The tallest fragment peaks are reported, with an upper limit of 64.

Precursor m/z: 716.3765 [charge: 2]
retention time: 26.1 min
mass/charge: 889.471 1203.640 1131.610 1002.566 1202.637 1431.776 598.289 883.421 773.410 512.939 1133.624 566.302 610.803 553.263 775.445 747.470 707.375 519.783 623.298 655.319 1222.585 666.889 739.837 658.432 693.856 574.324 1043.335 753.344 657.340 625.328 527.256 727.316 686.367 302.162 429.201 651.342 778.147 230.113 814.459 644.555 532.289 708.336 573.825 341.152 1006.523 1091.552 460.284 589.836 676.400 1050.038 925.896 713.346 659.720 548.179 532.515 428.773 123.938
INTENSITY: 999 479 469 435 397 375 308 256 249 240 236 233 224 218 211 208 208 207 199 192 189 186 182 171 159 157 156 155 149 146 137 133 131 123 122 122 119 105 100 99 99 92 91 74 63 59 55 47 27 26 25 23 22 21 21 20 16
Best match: TQAELDSLNATLR (99%)
Molecular formula: C59H102N18O23
Precursor mass error: +1.3 ppm
Explained intensity: 38%
Neutral mass: 1430.738 Da
Identified fragments: 230.113 (b(2)) | 460.284 (y(4)) | 566.302 (y(10) 2+) | 574.324 (y(5)) | 657.340 (y(12)-NH3 2+) | 707.375 (precursor-H2O 2+) | 727.316 (b(7)-H2O) | 889.471 (y(8)) | 1002.566 (y(9)) | 1131.610 (y(10)) | 1202.637 (y(11)) | 1203.640 (y(11) isotope)

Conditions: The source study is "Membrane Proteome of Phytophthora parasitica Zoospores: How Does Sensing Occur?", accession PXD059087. Organism(s): Phytophthora nicotianae. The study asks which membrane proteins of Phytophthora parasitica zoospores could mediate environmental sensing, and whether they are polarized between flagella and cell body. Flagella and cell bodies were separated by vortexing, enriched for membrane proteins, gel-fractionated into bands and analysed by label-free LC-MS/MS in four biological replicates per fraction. Conditions of this sample: material: zoospore flagella membrane fraction; time: zoospore stage; medium: V8 liquid medium, then 2% water agar for 7 days, zoospores released in water; extract: membrane-enriched (Mem-PER), SDS-PAGE gel band in-gel tryptic digest. Enzymatic digestion was performed using trypsin. These spectra were measured on timsTOF Pro.